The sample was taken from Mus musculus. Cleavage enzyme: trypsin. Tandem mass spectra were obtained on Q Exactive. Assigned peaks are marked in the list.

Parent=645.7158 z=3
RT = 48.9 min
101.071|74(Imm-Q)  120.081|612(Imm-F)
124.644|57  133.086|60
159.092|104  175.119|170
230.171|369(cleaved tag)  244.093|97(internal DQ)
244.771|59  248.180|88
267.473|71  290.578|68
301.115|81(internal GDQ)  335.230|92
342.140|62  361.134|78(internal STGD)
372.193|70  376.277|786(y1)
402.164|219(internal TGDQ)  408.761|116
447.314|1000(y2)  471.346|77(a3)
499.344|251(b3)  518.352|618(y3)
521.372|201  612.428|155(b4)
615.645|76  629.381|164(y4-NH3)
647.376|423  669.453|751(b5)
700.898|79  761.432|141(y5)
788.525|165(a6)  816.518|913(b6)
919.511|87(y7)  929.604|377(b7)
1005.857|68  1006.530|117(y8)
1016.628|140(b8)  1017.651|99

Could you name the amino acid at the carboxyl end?
K (lysine).

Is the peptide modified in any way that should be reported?
Yes. Reportable: a TMT 6/10/11-plex tag on the N-terminus and a TMT 6/10/11-plex tag on K15.

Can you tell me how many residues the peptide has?
Number of residues: 15.

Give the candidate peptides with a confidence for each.
1) (tmt)-LGVLGFLSTGDQAAK(tmt) (confidence 99%)

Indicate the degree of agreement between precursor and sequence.
A theoretical m/z of 645.7154 puts the error at +0.7 ppm.

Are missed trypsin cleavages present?
Missed cleavages: none.

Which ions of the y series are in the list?
y1, y2, y3, y5, y7 and y8.